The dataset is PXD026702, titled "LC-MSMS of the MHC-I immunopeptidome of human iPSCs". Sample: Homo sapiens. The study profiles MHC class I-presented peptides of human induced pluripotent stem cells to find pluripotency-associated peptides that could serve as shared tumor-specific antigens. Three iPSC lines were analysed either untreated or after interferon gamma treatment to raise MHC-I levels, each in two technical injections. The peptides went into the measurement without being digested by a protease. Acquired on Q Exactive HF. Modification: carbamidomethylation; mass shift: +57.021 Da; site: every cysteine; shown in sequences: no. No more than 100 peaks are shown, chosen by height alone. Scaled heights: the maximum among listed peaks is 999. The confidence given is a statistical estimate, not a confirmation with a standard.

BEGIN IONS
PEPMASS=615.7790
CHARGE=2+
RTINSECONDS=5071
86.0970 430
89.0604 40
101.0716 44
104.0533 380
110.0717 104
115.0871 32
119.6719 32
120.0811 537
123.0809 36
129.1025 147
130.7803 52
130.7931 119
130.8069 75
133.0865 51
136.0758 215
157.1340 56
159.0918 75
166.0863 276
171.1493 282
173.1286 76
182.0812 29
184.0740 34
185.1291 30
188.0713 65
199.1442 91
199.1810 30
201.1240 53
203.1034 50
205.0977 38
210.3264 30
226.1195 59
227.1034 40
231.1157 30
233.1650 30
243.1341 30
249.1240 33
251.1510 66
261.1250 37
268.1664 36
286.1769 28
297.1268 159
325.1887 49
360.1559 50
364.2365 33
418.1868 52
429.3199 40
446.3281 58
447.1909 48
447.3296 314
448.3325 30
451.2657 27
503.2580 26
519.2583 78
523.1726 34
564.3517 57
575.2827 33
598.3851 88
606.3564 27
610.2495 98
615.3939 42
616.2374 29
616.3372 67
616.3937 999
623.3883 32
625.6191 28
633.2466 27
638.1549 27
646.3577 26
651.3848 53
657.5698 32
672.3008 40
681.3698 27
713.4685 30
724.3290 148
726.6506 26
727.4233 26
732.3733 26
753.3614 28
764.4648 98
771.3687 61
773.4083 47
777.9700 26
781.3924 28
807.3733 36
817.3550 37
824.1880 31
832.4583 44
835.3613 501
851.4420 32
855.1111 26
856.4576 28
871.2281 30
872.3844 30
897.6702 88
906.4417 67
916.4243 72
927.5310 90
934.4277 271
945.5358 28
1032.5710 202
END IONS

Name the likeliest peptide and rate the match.
YPFDSPQVMF
Certainty: very strong
Other contenders: none close

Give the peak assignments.
101.0716 -> Imm-Q, 104.0533 -> Imm-M, 120.0811 -> Imm-F, 136.0758 -> Imm-Y, 166.0863 -> y1, 261.1250 -> b2, 297.1268 -> y2, 325.1887 -> PQV internal, 360.1559 -> PFD internal, 447.1909 -> PFDS internal, 610.2495 -> b5, 672.3008 -> PFDSPQ internal, 817.3550 -> b7-H2O, 835.3613 -> b7, 906.4417 -> a8, 916.4243 -> b8-H2O, 934.4277 -> b8
Likely interfering peptide: VVSLSLLHLYS [z=2] - 199.1442 -> b2, 286.1769 -> b3, 519.2583 -> y4, 832.4583 -> y7, 945.5358 -> y8, 1032.5710 -> y9